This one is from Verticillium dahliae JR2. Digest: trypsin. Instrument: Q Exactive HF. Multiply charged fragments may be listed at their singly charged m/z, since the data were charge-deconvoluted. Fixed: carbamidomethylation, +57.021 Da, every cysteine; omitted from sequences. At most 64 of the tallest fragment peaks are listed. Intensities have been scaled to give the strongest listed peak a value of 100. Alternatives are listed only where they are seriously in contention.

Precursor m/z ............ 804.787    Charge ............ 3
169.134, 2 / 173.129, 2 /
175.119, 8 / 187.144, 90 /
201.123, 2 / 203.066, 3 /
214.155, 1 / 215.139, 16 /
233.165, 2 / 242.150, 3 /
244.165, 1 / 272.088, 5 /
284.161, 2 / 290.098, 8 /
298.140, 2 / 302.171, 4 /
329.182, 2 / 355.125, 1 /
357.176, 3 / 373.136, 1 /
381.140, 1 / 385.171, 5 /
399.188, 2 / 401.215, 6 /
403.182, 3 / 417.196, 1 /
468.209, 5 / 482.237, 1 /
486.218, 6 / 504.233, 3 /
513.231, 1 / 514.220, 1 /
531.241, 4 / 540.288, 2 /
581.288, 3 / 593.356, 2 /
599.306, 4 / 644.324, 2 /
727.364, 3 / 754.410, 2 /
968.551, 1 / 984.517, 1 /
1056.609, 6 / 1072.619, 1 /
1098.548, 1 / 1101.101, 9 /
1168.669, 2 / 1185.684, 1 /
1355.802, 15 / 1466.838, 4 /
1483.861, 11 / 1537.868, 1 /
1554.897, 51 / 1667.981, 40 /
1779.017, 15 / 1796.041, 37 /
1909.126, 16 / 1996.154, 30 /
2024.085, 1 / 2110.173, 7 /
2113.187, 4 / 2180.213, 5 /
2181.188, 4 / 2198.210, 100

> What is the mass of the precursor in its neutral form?
Taking the proton mass 1.00728 off the m/z and then multiplying by 3 gives 2411.339 Da.

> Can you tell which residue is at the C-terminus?
R, arginine.

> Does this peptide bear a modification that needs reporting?
No.

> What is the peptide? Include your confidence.
1. TISDSLQIAQGILSTLTIRPER: 99%

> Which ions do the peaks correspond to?
175.119 -> y1 | 401.215 -> y3 | 1072.619 -> y9 | 593.356 -> y10²⁺ | 1355.802 -> y12 | 1483.861 -> y13 | 1554.897 -> y14 | 1667.981 -> y15 | 1796.041 -> y16 | 1909.126 -> y17 | 1996.154 -> y18 | 2198.210 -> y20 | 215.139 -> b2 | 302.171 -> b3 | 417.196 -> b4 | 504.233 -> b5 | 540.288 -> y4-NH3 | 968.551 -> y8-NH3 | 1168.669 -> y10-NH3 | 1466.838 -> y13-NH3 | 1537.868 -> y14-NH3 | 1779.017 -> y16-NH3 | 2180.213 -> y20-H2O | 2181.188 -> y20-NH3 | 284.161 -> b3-H2O | 399.188 -> b4-H2O | 486.218 -> b5-H2O | 599.306 -> b6-H2O | 727.364 -> b7-H2O | 187.144 -> a2 | 173.129 -> IS-CO internal | 201.123 -> IS internal | 203.066 -> SD internal | 214.155 -> LQ-CO internal | 242.150 -> LQ internal | 272.088 -> SDS-H2O internal | 290.098 -> SDS internal | 329.182 -> SLQ internal | 403.182 -> ISDS internal

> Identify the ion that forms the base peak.
The ion at m/z 2198.210 is y20, corresponding to the last 20 residues (SDSLQIAQGILSTLTIRPER), charge 1+.

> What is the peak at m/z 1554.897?
The peak at m/z 1554.897 is y14: the last 14 residues (AQGILSTLTIRPER), charge 1+.

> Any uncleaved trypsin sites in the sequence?
Zero.

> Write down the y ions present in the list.
y1, y3, y9, y10, y12, y13, y14, y15, y16, y17, y18 and y20.